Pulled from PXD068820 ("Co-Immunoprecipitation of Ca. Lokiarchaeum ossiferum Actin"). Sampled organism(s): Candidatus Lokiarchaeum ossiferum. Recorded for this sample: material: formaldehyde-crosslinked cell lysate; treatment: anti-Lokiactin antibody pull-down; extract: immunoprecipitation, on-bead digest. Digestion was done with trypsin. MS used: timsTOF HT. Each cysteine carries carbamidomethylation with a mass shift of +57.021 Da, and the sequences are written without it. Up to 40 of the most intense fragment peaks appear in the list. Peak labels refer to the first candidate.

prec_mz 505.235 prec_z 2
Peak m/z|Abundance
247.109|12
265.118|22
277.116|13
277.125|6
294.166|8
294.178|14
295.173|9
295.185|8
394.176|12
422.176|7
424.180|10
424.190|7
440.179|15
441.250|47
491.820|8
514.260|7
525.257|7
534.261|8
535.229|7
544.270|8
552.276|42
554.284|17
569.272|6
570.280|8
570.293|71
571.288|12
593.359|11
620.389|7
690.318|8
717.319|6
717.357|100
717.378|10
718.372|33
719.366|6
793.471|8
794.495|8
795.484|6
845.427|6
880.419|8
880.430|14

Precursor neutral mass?
Multiplying (m/z − 1.00728) by 2 gives a neutral mass of 1008.455 Da.

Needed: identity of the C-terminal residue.
The residue is lysine (K).

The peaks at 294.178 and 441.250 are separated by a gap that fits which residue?
The match is phenylalanine (F): gap 147.072, residue mass 147.068.

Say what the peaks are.
294.178  y2+
441.250  y3+
570.293  y4+
717.357  y5+
880.419  y6+
440.179  b3+
552.276  y4-H2O+
422.176  b3-H2O+
265.118  a2+
277.116  int(FE)

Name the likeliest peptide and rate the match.
1) EYFEFFK, 99%

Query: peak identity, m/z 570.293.
The ion at m/z 570.293 is y4+, corresponding to the last 4 residues (EFFK), charge 1+.

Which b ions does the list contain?
b3.

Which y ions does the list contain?
y2, y3, y4, y5 and y6.